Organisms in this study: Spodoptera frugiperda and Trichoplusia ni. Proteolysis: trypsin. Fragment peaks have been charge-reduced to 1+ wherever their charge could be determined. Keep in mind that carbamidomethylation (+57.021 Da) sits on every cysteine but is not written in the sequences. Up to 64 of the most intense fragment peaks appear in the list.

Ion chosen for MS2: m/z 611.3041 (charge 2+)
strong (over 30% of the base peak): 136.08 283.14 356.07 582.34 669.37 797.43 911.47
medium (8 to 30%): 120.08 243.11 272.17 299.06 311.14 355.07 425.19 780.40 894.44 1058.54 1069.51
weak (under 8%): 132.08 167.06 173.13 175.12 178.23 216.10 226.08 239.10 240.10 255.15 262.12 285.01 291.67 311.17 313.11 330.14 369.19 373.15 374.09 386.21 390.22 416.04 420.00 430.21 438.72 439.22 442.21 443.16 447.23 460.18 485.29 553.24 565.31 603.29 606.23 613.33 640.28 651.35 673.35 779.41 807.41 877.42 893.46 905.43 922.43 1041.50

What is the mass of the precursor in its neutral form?
1220.594 Da, from (m/z − 1.00728) × 2.

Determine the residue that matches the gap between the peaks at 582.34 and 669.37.
The gap equals 87.03 and corresponds to serine (S), which has a residue mass of 87.03.

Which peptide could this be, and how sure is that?
YFNQSPVNPR (99%)

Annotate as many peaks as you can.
[(120.08, "imm. F"), (136.08, "imm. Y"), (175.12, "y1"), (216.10, "QS internal"), (243.11, "NQ internal"), (255.15, "y2-17"), (262.12, "FN internal"), (272.17, "y2"), (283.14, "a2"), (291.67, "y5(2+)"), (311.14, "b2"), (311.17, "PVN internal"), (330.14, "NQS internal"), (369.19, "y3-17"), (386.21, "y3"), (390.22, "y7-18(2+)"), (425.19, "b3"), (447.23, "y8-18(2+)"), (485.29, "y4"), (553.24, "b4"), (565.31, "y5-17"), (582.34, "y5"), (640.28, "b5"), (651.35, "y6-18"), (669.37, "y6"), (779.41, "y7-18"), (780.40, "y7-17"), (797.43, "y7"), (893.46, "y8-18"), (894.44, "y8-17"), (911.47, "y8"), (1041.50, "y9-17"), (1058.54, "y9")]